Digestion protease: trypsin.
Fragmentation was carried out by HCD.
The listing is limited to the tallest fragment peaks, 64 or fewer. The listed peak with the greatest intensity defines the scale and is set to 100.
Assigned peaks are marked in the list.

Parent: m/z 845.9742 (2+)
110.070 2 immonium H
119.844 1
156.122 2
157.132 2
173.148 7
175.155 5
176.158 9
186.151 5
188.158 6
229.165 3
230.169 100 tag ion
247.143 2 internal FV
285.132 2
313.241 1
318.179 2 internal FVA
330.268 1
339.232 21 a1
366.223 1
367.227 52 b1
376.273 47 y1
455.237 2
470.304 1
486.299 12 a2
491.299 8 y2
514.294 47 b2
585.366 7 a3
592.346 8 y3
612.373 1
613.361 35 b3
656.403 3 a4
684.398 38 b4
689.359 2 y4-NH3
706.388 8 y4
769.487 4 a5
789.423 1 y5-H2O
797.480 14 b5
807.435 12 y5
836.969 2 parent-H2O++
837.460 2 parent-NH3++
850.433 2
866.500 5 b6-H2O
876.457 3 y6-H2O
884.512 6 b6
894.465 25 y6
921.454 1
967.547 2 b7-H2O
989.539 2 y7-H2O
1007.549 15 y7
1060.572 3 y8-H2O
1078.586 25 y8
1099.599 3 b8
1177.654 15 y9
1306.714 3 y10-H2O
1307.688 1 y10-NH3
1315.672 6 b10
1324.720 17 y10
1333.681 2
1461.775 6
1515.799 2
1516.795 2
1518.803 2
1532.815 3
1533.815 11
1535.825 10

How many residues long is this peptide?
Peptide length = 11 residues.

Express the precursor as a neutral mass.
1689.934 Da. Working: subtract the proton mass 1.00728 from the m/z, then multiply by 2.

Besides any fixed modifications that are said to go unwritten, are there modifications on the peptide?
Yes, the following: a TMT 6/10/11-plex tag on the N-terminus and a TMT 6/10/11-plex tag on K11.

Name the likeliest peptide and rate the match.
- [TMT6plex]-HFVALSTNTDK[TMT6plex] (0.99)